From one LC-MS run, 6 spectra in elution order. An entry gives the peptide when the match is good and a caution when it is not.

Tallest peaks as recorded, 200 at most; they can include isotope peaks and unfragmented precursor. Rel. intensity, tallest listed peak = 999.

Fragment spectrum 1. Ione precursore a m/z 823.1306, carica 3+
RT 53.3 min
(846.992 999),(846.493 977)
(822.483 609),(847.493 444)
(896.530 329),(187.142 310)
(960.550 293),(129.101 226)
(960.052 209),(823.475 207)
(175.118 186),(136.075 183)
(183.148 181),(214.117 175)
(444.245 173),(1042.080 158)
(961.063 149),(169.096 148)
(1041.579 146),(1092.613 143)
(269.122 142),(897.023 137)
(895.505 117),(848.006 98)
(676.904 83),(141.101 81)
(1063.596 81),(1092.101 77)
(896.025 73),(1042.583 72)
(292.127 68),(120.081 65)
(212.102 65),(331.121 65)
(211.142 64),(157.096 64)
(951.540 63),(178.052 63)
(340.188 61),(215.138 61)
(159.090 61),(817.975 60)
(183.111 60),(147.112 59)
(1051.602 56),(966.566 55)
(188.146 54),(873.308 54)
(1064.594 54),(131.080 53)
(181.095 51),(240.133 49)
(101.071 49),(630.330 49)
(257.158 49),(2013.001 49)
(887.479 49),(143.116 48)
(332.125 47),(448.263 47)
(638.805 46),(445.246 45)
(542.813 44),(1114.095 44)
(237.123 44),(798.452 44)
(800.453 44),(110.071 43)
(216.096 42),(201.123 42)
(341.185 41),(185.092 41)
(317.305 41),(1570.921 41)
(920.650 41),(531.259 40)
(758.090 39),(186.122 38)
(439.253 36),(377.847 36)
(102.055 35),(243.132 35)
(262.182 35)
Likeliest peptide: VGGATYQVPIEVK[Carbamidomethyl]PGRANTLALR
Conf.: very low
Peak identities: 101.07 -> imm Q, 102.06 -> imm E, 129.10 -> a2, 136.08 -> imm Y, 157.10 -> b2, 175.12 -> y1, 183.15 -> PI-28 internal, 186.12 -> a3, 187.14 -> TL-28 internal, 188.15 -> TL-28 internal M+1, 211.14 -> PI internal, 214.12 -> b3, 215.14 -> TL internal, 216.10 -> NT internal, 243.13 -> IE internal, 292.13 -> YQ internal, 439.25 -> VPIE internal, 676.90 -> y12^2+, 846.49 -> y15^2+, 846.99 -> y15^2+ M+1, 847.49 -> y15^2+ M+2, 896.03 -> y16^2+, 896.53 -> y8-18, 951.54 -> y17-17^2+, 960.05 -> y17^2+, 960.55 -> y17^2+ M+1, 1041.58 -> y18^2+, 1042.08 -> y18^2+ M+1, 1042.58 -> y18^2+ M+2, 1092.10 -> y19^2+

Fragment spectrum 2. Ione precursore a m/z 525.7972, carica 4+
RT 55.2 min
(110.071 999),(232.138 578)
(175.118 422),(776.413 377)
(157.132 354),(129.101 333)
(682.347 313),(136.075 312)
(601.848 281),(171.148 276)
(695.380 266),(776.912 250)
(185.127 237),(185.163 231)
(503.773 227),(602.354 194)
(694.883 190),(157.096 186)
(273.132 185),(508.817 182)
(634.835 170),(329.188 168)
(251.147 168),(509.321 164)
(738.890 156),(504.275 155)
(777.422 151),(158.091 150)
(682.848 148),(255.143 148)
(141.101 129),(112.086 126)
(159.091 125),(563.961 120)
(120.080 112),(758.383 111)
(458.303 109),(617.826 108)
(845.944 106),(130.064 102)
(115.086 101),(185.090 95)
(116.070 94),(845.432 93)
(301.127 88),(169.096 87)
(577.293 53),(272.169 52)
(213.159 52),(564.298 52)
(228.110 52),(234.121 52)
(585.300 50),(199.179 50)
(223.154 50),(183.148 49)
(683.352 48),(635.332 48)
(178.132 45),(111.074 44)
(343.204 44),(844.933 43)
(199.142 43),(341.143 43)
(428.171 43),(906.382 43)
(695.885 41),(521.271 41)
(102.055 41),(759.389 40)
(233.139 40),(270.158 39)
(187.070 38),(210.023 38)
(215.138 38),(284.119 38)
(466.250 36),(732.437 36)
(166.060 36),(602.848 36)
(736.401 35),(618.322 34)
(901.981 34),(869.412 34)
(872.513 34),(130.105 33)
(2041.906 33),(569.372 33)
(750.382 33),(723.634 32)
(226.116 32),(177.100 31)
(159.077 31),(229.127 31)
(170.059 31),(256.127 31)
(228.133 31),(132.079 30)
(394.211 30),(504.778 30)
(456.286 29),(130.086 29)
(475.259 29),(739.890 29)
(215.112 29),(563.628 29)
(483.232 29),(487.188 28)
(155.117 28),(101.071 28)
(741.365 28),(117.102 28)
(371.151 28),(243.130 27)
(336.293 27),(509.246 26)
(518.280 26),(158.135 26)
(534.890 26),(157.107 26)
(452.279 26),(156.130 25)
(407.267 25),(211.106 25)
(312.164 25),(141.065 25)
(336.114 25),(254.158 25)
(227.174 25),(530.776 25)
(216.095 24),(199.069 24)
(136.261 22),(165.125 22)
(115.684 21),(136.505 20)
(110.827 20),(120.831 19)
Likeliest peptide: IALLHYADGEKRYILAPR selected as M+1
Conf.: high
PTMs: none
Calculated mass: 2098.1687 Da
Matched intensity: 42%
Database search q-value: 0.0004
Peak identities: 102.06 -> imm E, 110.07 -> imm H, 111.07 -> imm H M+1, 112.09 -> imm R-17, 136.08 -> imm Y, 157.11 -> y1-18, 157.13 -> a2, 158.09 -> y1-17, 158.14 -> a2 M+1, 175.12 -> y1, 185.13 -> b2, 254.16 -> y2-18, 255.14 -> y2-17, 272.17 -> y2, 343.20 -> y3, 456.29 -> y4, 487.19 -> HYAD internal, 508.82 -> y8^2+, 509.32 -> y8^2+ M+1, 563.63 -> y14^3+, 563.96 -> y14^3+ M+1, 564.30 -> y14^3+ M+2, 569.37 -> y5, 601.85 -> y10^2+, 602.35 -> y10^2+ M+1, 694.88 -> y12^2+, 695.38 -> y12^2+ M+1, 695.89 -> y12^2+ M+2, 732.44 -> y6, 776.41 -> y13^2+, 776.91 -> y13^2+ M+1, 844.93 -> y14^2+, 845.43 -> y14^2+ M+1

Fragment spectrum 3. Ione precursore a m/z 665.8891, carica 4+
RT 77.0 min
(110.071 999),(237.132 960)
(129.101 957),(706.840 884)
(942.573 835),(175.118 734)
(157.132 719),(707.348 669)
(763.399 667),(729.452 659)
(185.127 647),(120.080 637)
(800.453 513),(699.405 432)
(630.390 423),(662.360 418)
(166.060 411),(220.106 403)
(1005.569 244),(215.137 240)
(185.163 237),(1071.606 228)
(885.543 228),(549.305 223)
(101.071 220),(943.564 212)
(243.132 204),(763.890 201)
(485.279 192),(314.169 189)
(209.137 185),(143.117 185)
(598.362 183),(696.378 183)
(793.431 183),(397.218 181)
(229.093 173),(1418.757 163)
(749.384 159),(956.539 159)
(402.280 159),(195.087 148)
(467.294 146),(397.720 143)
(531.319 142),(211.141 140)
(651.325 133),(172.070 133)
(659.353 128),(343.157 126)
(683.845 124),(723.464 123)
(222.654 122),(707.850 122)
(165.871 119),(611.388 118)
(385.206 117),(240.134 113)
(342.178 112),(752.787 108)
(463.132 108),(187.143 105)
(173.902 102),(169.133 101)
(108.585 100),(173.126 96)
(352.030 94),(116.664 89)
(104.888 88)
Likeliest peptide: LALEAPLKQIAVNGGLEGGVVVEKVR selected as M+1
Conf.: medium
Could also be: LALEAPLKQIAVN[Deamidated]GGLEGGVVVEKVR - very low
The extra dalton could be deamidation or an isotope peak.
Peak identities (top candidate): 101.07 -> imm Q, 157.13 -> a2, 175.12 -> y1, 185.13 -> b2, 229.09 -> NGG internal, 314.17 -> ALE internal, 343.16 -> EGGV internal, 385.21 -> ALEA internal, 402.28 -> y3, 467.29 -> PLKQ internal, 531.32 -> y4, 630.39 -> y5, 729.45 -> y6, 885.54 -> y8, 942.57 -> y9, 1071.61 -> y10

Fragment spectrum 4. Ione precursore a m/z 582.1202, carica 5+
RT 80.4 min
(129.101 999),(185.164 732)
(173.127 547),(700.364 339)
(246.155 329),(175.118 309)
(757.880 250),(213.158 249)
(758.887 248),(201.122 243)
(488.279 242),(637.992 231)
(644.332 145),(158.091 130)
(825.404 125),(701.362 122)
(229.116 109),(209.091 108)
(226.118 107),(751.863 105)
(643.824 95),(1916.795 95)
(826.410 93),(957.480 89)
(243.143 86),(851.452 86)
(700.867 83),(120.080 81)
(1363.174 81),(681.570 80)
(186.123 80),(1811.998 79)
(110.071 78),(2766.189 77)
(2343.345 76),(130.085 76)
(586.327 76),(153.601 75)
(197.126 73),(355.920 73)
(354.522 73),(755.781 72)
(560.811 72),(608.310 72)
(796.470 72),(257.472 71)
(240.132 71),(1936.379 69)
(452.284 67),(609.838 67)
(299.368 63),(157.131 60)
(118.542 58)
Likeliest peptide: IVVLNKIDVPDGKDLAEMVRPDLEAR selected as M+1
Conf.: fairly high
PTMs: none
Calculated mass: 2904.5743 Da
Matched intensity: 40%
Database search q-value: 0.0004
Peak identities: 158.09 -> y1-17, 175.12 -> y1, 185.16 -> a2, 213.16 -> b2, 246.16 -> y2, 488.28 -> y4, 608.31 -> y10^2+, 637.99 -> y17^3+, 643.82 -> y11^2+, 644.33 -> y11^2+ M+1, 700.36 -> y6, 701.36 -> y6 M+1, 757.88 -> y13^2+

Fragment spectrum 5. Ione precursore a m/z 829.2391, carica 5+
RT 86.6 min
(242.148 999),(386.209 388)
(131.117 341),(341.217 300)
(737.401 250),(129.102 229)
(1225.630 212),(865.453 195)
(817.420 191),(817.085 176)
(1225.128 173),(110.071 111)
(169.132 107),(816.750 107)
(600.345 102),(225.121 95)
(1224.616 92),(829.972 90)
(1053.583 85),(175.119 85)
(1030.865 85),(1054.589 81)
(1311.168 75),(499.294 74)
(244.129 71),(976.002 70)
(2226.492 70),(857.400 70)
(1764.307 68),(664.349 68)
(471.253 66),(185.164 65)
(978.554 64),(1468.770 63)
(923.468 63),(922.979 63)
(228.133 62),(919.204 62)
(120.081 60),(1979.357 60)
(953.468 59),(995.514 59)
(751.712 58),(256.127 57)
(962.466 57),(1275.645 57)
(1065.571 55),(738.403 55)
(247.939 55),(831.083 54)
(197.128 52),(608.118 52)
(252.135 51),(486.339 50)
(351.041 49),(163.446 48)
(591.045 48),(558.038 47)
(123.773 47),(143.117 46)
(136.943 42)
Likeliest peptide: LQVIGADKVEPGTNVATPVFDGAREDELAGLLQHTIPNR selected as M+1
Conf.: fairly high
PTMs: none
Calculated mass: 4140.1604 Da
Matched intensity: 64%
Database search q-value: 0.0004
Peak identities: 110.07 -> imm H, 120.08 -> imm F, 169.13 -> PV-28 internal, 175.12 -> y1, 197.13 -> PV internal, 225.12 -> b2-17, 228.13 -> QV internal, 242.15 -> b2, 244.13 -> DK internal, 256.13 -> PGT internal, 341.22 -> b3, 386.21 -> y3, 499.29 -> y4, 600.35 -> y5, 737.40 -> y6, 738.40 -> y6 M+1, 816.75 -> y22^3+, 817.09 -> y22^3+ M+1, 817.42 -> y22^3+ M+2, 865.45 -> y7, 922.98 -> y16-17^2+, 978.55 -> y8, 995.51 -> y18^2+, 1053.58 -> b10, 1054.59 -> b10 M+1, 1224.62 -> y22^2+, 1225.13 -> y22^2+ M+1, 1225.63 -> y22^2+ M+2

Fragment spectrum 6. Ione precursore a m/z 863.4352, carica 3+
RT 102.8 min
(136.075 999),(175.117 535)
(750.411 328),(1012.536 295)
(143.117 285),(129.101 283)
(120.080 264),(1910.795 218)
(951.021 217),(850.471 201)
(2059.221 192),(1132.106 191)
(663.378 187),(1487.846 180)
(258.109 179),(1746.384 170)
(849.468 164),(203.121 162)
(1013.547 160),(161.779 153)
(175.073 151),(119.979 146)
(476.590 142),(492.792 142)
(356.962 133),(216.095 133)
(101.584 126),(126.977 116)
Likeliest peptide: VMIAETAPEIVEEYYVSFLLDR selected as M+1
Conf.: low
Peak identities: 120.08 -> imm F, 136.08 -> imm Y, 175.12 -> y1, 203.12 -> a2, 663.38 -> y5, 750.41 -> y6, 849.47 -> y7, 850.47 -> y7 M+1, 1012.54 -> y8, 1013.55 -> y8 M+1

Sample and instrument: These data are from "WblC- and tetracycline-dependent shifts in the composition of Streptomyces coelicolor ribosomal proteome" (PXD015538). The sample is from Streptomyces coelicolor A3(2). YEME cultures treated with 0.25 µg/ml tetracycline for 2 h; 70S ribosomes purified by sucrose gradient, urea denatured, reduced, alkylated, trypsin digested, C18 cleaned; nanoLC C18 100 min gradient, Q Exactive HCD, label-free quantification in MaxQuant. Experimental condition: strain: A3(2); material: 70S ribosome fraction; genotype: wild type; treatment: untreated. Enzyme used for proteolysis: trypsin. The instrument was Q Exactive, and the fragmentation method was HCD.